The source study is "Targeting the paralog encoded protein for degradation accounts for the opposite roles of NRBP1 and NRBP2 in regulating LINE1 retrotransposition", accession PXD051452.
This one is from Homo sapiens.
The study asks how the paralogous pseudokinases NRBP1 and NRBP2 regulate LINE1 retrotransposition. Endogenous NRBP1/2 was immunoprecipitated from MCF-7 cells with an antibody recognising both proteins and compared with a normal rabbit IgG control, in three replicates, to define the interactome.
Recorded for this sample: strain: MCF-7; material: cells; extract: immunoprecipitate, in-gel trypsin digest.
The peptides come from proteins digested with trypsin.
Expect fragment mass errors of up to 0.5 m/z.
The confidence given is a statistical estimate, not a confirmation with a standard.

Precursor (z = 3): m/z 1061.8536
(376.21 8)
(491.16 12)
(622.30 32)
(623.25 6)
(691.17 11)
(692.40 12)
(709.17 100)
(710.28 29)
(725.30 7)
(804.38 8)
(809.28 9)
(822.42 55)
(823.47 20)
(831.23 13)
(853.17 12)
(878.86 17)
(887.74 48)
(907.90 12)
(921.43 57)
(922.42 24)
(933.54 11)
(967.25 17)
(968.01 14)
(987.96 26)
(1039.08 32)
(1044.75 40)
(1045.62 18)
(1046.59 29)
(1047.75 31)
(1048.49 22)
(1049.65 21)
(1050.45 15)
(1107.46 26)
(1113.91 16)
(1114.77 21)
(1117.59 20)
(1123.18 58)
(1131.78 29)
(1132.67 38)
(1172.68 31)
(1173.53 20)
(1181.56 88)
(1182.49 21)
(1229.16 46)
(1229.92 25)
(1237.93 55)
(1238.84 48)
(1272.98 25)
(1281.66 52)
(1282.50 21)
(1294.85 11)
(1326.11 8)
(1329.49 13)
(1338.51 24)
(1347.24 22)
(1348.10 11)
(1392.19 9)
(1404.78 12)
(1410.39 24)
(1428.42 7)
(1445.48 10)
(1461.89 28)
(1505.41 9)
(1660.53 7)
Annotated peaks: 376.21 (y3); 491.16 (y4); 622.30 (y5); 623.25 (y5 M+1); 691.17 (y6-H2O); 709.17 (y6); 710.28 (y6 M+1); 804.38 (y7-H2O); 822.42 (y7); 823.47 (y7 M+1); 831.23 (b13^2+); 887.74 (b14^2+); 921.43 (y8); 922.42 (y8 M+1); 1039.08 (b17^2+); 1107.46 (y10); 1123.18 (b19-H2O^2+); 1172.68 (b20-H2O^2+); 1181.56 (b20^2+); 1229.16 (b21-H2O^2+); 1237.93 (b21^2+); 1272.98 (b22-H2O^2+ or b22-NH3^2+); 1281.66 (b22^2+); 1326.11 (y23^2+); 1347.24 (b23^2+); 1404.78 (b24^2+); 1461.89 (b25^2+); 1505.41 (b26^2+); 1660.53 (b13)
Rank 1: QLYEE[Methyl]EIRELQSQISDTSVVLSMDNSR, 30%; QLYEEE[Methyl]IRELQSQISDTSVVLSMDNSR, 30%; QLYE[Methyl]EEIRELQSQISDTSVVLSMDNSR, 15%; QLYEEEIRE[Methyl]LQSQISDTSVVLSMDNSR, 10%
Localization is not certain.
Species: Homo sapiens
Neutral mass: 3182.539 Da